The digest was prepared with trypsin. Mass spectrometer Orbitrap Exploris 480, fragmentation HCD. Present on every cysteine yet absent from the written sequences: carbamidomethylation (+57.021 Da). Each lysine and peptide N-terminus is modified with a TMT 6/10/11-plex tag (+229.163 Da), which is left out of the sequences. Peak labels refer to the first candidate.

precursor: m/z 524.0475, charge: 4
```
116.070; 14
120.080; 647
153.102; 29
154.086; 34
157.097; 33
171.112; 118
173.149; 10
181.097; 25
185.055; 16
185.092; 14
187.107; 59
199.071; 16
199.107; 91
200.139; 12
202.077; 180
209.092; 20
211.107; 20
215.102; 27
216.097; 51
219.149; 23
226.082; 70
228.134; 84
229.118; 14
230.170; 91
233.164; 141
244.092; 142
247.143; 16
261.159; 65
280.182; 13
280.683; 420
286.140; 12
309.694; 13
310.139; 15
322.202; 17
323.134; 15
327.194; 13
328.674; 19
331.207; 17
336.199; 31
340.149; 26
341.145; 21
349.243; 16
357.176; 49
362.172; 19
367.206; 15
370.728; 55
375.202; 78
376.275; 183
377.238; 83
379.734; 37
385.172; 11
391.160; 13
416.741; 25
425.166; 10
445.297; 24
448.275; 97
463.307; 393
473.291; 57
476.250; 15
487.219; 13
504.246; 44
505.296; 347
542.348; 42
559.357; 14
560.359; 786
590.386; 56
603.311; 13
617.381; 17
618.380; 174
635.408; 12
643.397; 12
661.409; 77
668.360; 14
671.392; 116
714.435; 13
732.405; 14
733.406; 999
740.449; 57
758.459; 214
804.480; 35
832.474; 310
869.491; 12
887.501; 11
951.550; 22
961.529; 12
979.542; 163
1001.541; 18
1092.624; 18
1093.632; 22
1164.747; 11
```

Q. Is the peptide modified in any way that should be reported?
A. The answer is no.

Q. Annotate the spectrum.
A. {"y1+ +K": 376.28, "y2+ +S": 463.31, "y3+ +P": 560.36, "y3++": 280.68, "y4+ +T": 661.41, "y4++": 331.21, "y5+ +P": 758.46, "y5++": 379.73, "y6+ +E": 887.50, "y7+ +N": 1001.54, "b1+ +F": 377.24, "b2+ +A": 448.28, "b3+ +G": 505.30, "b4+ +L": 618.38, "b5+ +D": 733.41, "b6+ +V": 832.47, "b7+ +F": 979.54, "b8+ +I": 1092.62, "y2-H2O+": 445.30, "y3-H2O+": 542.35, "y4-H2O+": 643.40, "y4-H2O++": 322.20, "y5-H2O+": 740.45, "y5-H2O++": 370.73, "y6-H2O+": 869.49, "b7-H2O+": 961.53, "a1+": 349.24, "a4+": 590.39, "a6+": 804.48, "a7+": 951.55, "int(PS-CO)": 157.10, "int(GL)": 171.11, "int(PT-H2O)": 181.10, "int(PS)": 185.09, "int(DV-CO)": 187.11, "int(PT)": 199.11, "int(IN-CO)": 200.14, "int(DV)": 215.10, "int(NE-CO)": 216.10, "int(VF-CO)": 219.15, "int(NE-H2O)": 226.08, "int(IN)": 228.13, "int(LD)": 229.12, "int(FI-CO)": 233.16, "int(NE)": 244.09, "int(VF)": 247.14, "int(FI)": 261.16, "int(GLD)": 286.14, "int(NEP-H2O)": 323.13, "int(NEP)": 341.15, "int(INE)": 357.18, "int(DVF)": 362.17, "int(FIN)": 375.20, "int(FINE)": 504.25, "imm(F)": 120.08, "tag ion": 230.17, "b8+ 13C": 1093.63}

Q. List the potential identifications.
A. FAGLDVFINEPTPSK
Est. probability: 99%

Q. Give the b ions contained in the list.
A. b1, b2, b3, b4, b5, b6, b7 and b8.

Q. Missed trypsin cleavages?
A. Zero.

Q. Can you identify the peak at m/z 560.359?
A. Peak at m/z 560.359, assigned y3+: the last 3 residues (PSK), charge 1+.

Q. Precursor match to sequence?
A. Compared with the calculated m/z (524.0475), the error amounts to -0.1 ppm.